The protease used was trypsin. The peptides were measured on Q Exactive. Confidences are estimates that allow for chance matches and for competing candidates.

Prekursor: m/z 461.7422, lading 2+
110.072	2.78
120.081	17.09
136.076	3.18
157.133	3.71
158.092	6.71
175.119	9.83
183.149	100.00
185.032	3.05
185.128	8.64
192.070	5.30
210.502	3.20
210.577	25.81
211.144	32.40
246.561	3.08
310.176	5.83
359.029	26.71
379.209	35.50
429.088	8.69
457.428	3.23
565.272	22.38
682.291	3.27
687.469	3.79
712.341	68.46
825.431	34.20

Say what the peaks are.
175.12 (y1), 379.21 (y3), 565.27 (y5), 712.34 (y6), 825.43 (y7), 211.14 (b2), 158.09 (y1-NH3), 183.15 (a2), 120.08 (imm(F))

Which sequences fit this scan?
1) PLFADGFR: 0.99

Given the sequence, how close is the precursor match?
The error is -1.1 ppm relative to the theoretical m/z of 461.7427.

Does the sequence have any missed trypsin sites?
No missed sites.

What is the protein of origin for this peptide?
Polyribonucleotide nucleotidyltransferase (pnp, P50849), residues 101 to 108.

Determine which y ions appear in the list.
y1, y3, y5, y6 and y7.